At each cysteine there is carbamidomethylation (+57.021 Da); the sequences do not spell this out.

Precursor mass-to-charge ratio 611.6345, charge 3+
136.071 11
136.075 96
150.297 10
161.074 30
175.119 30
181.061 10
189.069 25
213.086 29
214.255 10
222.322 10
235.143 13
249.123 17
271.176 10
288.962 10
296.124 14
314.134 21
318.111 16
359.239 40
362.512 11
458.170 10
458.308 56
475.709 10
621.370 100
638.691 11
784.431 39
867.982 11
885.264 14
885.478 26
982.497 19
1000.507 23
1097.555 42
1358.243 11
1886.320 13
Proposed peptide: GMEFLSAPDTYYVALR
Confidence in the match: 0.99
Modified residues: none; Elemental formula: C84H125N19O25S; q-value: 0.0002; Protein: 4-hydroxyphenylpyruvate dioxygenase (hpda, A0A671TRB6); Protein positions: 286-301; Order not shown by the fragments: G1-M2, F4-A7, A14-L15
Assignments:
Imm-Y 136.075
a2 161.074
y1 175.119
b2 189.069
int(PD) 213.086
y2-NH3 271.176
int(PDT-H2O) 296.124
int(PDT) 314.134
b3 318.111
y3 359.239
y4 458.308
y5 621.370
y6 784.431
y7 885.478
y8-H2O 982.497
y8 1000.507
y9 1097.555

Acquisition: The analysed material came from Sparus aurata. Recorded for this sample: material: liver; trial: hypoxia; time: 48 h. For digestion, trypsin was used. The mass spectrometer used for acquisition was Q Exactive.